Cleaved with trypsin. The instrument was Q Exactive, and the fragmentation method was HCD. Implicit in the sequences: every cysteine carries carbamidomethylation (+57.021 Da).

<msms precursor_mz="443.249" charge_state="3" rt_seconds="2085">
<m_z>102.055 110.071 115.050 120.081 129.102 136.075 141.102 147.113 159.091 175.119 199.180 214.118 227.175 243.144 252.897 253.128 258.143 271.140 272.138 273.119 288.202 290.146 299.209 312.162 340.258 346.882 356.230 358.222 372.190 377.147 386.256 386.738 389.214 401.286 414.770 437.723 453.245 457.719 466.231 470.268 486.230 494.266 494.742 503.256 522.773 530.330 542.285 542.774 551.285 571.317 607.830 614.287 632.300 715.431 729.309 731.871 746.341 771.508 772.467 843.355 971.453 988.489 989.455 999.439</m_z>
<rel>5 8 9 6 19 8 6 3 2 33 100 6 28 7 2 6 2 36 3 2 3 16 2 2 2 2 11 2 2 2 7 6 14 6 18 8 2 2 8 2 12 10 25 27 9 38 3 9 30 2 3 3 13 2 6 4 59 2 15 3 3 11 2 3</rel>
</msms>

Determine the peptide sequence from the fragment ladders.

Given a precursor m/z of 443.249 and a charge of 3+, the neutral mass equals 1326.725 Da.

Series: y; read from: C-terminus; start: water plus a proton (19.018):
y1 175.119: +156.101 = R
y2 290.146: +115.027 = D
y3 389.214: +99.068 = V
y4 503.256: +114.042 = N
y5 632.300: +129.044 = E
y6 746.341: +114.041 = N
y? 988.489: +242.148 = a gap (could be K + N, in either order)
Difference between MH+ and the last y ion: 339.24 = a stretch of undetermined residues

b series, reading in from the N-terminus, initial value a proton (1.007):
b2 227.175: +226.168 = tentatively L/I + L/I
b3 340.258: +113.083 = L/I

Sequence with mass gaps: <226.168>L<242.148>NENVDR. I and L are not distinguished.

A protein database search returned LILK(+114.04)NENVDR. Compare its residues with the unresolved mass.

226.168: LI, 226.168 by calculation
242.148: K(+114.04), 242.138 by calculation
The whole peptide comes to 1326.726 Da, against 1326.725 measured.

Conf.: confident, 99%
Assigned peaks: 175.119 (y(1) +R); 290.146 (y(2) +D); 389.214 (y(3) +V); 503.256 (y(4) +N); 632.300 (y(5) +E); 746.341 (y(6) +N); 988.489 (y(7) +K(+114.04)); 494.742 (y(7) 2+); 551.285 (y(8) 2+ +L); 607.830 (y(9) 2+ +I); 227.175 (b(2) +LI); 340.258 (b(3) +L); 470.268 (b(7) 2+); 272.138 (y(2)-H2O); 273.119 (y(2)-NH3); 372.190 (y(3)-NH3); 486.230 (y(4)-NH3); 614.287 (y(5)-H2O); 729.309 (y(6)-NH3); 971.453 (y(7)-NH3); 542.285 (y(8)-H2O 2+); 542.774 (y(8)-NH3 2+); 199.180 (a(2)); 214.118 (int NV); 356.230 (int LK(+114.04)); 102.055 (immonium E)